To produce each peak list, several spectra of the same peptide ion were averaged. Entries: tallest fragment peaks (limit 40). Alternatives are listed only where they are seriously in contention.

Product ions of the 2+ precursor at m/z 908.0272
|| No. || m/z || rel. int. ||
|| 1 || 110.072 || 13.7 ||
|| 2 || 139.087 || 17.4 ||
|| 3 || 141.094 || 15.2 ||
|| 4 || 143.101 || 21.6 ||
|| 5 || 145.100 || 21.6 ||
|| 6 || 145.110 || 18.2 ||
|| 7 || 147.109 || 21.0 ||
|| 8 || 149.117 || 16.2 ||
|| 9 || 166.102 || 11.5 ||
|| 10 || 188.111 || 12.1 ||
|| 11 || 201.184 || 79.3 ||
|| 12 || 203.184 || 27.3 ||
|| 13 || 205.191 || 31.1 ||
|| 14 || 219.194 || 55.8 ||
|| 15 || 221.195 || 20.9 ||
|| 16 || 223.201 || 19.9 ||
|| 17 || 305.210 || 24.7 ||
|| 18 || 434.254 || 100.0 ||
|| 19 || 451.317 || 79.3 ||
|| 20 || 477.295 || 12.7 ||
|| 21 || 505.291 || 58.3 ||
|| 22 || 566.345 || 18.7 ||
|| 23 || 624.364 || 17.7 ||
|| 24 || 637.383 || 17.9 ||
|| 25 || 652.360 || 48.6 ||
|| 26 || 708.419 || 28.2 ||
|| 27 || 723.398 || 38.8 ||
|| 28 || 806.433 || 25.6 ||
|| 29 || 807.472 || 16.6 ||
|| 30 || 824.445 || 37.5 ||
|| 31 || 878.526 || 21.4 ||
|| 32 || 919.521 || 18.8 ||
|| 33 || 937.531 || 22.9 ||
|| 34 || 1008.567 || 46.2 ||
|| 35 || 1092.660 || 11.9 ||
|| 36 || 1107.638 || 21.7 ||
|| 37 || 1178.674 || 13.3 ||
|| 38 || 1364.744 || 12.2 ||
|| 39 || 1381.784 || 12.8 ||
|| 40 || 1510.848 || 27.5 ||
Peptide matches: {"[+304.2054]-EAFATIAVAADK[+304.2054]": 0.99}
Mods: an iTRAQ 8-plex tag on the N-terminus and an iTRAQ 8-plex tag on K12
Elemental formula: C68[13C]14H135N19[15N]2O24
Matched intensity: 60%
Protein's organism: Escherichia coli
What each peak is: 305.210 [intact tag] | 434.254 [b1] | 451.317 [y1] | 477.295 [a2] | 505.291 [b2] | 566.345 [y2] | 624.364 [a3] | 637.383 [y3] | 652.360 [b3] | 708.419 [y4] | 723.398 [b4] | 806.433 [b5-H2O] | 824.445 [b5] | 878.526 [y6] | 919.521 [b6-H2O] | 937.531 [b6] | 1008.567 [b7] | 1092.660 [y8] | 1107.638 [b8] | 1178.674 [b9] | 1364.744 [b11]

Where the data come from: organism=Escherichia coli. Fragmentation was done with HCD.